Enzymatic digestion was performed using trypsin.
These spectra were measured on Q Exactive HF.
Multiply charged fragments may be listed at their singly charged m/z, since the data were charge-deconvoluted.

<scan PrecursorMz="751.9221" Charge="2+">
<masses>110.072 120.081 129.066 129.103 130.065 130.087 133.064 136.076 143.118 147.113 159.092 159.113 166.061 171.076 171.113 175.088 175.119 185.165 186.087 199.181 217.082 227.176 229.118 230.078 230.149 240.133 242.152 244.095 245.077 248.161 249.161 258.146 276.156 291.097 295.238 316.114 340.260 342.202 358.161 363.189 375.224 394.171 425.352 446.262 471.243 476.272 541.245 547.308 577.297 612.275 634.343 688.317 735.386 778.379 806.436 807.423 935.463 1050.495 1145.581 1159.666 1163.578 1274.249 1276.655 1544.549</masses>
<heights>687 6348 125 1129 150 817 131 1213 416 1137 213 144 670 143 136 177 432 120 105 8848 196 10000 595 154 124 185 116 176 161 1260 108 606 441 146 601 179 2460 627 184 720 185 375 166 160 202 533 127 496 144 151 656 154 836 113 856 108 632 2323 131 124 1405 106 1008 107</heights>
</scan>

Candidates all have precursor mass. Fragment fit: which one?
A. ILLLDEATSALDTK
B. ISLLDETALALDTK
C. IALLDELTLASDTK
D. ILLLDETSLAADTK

A fits best.

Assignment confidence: very high
Peak labels: y1 = 147.113, y2 = 248.161, y3 = 363.189, y4 = 476.272, y5 = 547.308, y6 = 634.343, y7 = 735.386, y8 = 806.436, y9 = 935.463, y10 = 1050.495, y11 = 1163.578, y12 = 1276.655, b2 = 227.176, b3 = 340.260, y1-H2O = 129.103, y1-NH3 = 130.087, y2-H2O = 230.149, y11-H2O = 1145.581, a2 = 199.181, internal DT = 217.082, internal LD = 229.118, internal DE = 245.077, internal DEA = 316.114, internal LLD = 342.202, internal LDE = 358.161, internal LLDE = 471.243